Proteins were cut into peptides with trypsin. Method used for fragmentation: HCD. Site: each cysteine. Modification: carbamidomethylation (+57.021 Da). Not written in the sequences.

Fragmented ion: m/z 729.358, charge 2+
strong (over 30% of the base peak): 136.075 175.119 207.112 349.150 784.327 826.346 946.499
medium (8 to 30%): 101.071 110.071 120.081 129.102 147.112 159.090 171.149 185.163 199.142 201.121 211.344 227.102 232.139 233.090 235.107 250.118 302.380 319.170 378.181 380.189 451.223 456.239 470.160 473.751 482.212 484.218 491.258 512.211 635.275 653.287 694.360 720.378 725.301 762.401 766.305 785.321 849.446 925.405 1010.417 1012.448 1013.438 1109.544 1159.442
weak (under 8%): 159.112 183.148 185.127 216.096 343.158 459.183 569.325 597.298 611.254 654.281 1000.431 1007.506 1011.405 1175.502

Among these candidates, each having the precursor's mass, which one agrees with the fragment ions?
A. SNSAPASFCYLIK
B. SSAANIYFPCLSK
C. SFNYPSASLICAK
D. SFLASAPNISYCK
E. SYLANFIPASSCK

C, SFNYPSASLICAK.

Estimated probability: 99%
Fragment matches:
120.08,F immonium
129.10,y_1-H2O
136.08,Y immonium
147.11,y_1
201.12,y_2-NH3
207.11,a_2
235.11,b_2
343.16,internal PSAS
349.15,b_3
378.18,y_3
456.24,internal PSASL
473.75,y_9++
484.22,a_4
491.26,y_4
512.21,b_4
569.33,internal PSASLI
762.40,y_7
849.45,y_8
946.50,y_9
1109.54,y_10